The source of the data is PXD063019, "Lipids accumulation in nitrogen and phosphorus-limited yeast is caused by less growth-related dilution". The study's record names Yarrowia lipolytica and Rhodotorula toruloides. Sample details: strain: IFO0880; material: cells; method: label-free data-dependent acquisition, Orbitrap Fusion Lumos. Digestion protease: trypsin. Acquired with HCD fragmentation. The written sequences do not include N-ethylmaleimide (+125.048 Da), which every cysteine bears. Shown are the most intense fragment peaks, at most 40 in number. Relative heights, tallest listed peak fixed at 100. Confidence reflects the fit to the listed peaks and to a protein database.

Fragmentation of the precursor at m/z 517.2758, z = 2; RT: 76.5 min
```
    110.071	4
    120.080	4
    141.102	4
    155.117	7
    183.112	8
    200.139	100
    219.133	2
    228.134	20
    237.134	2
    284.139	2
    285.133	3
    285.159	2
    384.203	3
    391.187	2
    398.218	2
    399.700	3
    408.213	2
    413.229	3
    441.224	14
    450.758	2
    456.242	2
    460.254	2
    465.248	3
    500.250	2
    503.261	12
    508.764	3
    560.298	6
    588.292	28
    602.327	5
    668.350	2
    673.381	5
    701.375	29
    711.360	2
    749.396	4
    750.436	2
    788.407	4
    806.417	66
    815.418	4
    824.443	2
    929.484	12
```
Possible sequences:
- NIGFVHFLS, 0.99
Modified residues: none
Formula: C50H72N12O12
Precursor error: -2.1 ppm
Share of listed intensity explained: 68%
Bonds covered: 7 of 8
Cleavage: one end was not made by the enzyme
Explained peaks: 219.133 [y2], 503.261 [y4], 602.327 [y5], 749.396 [y6], 806.417 [y7], 460.254 [y8 2+], 228.134 [b2], 668.350 [b6], 815.418 [b7], 408.213 [b7 2+], 788.407 [y7-H2O], 399.700 [b7-NH3 2+], 456.242 [b8-NH3 2+], 200.139 [a2], 508.764 [p-NH3 2+], 237.134 [int. VH], 285.133 [int. HF], 384.203 [int. FVH], 398.218 [int. HFL], 441.224 [int. GFVH], 110.071 [H immonium], 120.080 [F immonium]